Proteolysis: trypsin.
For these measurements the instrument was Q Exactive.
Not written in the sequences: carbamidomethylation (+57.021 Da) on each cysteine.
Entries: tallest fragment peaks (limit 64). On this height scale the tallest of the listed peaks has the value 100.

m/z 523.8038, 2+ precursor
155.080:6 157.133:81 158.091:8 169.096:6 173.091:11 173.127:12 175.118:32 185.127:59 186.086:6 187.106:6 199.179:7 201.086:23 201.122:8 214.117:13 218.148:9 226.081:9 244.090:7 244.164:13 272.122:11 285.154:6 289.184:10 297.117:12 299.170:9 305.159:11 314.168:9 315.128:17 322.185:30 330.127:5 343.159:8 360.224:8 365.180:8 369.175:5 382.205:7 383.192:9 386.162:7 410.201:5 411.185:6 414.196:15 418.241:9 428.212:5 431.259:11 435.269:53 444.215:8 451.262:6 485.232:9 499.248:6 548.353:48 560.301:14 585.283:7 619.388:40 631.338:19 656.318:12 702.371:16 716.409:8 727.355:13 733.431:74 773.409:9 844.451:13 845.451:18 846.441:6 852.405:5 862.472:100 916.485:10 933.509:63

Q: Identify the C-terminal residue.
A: Arginine, symbol R.

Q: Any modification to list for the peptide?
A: No.

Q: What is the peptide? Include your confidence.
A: LAENALLFR 0.99

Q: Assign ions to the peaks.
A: [(157.13, "a2"), (158.09, "y1-NH3"), (173.09, "AE-CO internal"), (175.12, "y1"), (185.13, "b2"), (186.09, "NA internal"), (201.09, "AE internal"), (226.08, "EN-H2O internal"), (244.09, "EN internal"), (297.12, "AEN-H2O internal"), (299.17, "NAL internal"), (305.16, "y2-NH3"), (314.17, "b3"), (315.13, "AEN internal"), (322.19, "y2"), (386.16, "AENA internal"), (410.20, "b4-H2O"), (411.19, "b4-NH3"), (418.24, "y3-NH3"), (428.21, "b4"), (435.27, "y3"), (499.25, "b5"), (548.35, "y4"), (619.39, "y5"), (716.41, "y6-NH3"), (733.43, "y6"), (845.45, "y7-NH3"), (862.47, "y7"), (916.49, "y8-NH3"), (933.51, "y8")]